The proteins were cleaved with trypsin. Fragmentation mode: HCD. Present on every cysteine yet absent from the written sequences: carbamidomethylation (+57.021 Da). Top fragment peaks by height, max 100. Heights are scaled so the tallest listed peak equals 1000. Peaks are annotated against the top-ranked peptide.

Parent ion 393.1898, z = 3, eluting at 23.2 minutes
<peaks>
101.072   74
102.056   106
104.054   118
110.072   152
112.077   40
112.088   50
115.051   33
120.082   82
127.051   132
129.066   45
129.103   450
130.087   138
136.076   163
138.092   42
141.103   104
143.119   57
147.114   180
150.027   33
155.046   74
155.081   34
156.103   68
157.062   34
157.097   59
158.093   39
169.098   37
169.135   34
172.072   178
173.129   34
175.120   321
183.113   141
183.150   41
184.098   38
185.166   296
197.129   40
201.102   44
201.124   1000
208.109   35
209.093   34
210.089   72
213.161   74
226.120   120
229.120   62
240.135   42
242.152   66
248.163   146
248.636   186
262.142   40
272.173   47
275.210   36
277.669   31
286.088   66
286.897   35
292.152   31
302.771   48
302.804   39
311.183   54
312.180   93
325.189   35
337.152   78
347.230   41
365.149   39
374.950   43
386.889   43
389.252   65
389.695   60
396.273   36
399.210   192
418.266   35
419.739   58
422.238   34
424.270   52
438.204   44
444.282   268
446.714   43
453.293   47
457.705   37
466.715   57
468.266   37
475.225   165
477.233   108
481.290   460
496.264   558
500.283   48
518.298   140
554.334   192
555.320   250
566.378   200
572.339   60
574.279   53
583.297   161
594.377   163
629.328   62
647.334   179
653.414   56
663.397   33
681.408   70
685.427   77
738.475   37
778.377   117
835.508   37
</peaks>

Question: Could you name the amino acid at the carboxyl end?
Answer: Lysine (K)

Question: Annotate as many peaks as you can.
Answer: y1 = 147.114, y2 = 275.210, y3 = 389.252, y4 = 518.298, y5 = 647.334, y6 = 778.377, y6++ = 389.695, y7++ = 446.714, y8++ = 475.225, b2 = 229.120, y1-H2O = 129.103, y1-NH3 = 130.087, y4-H2O = 500.283, y5-H2O = 629.328, y7-NH3++ = 438.204, y8-NH3++ = 466.715, a2 = 201.124, Imm-E = 102.056, Imm-M = 104.054

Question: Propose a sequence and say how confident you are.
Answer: DLGNMEENKK [99%]
Likely co-fragmented peptide: RPGIGLSPSHR/3 at m/z 392.89, with y1 = 175.120, b3 = 311.183, y2 = 312.180, y3 = 399.210, b4 = 424.270, b5 = 481.290, y4 = 496.264, y5 = 583.297, b6 = 594.377, b7 = 681.408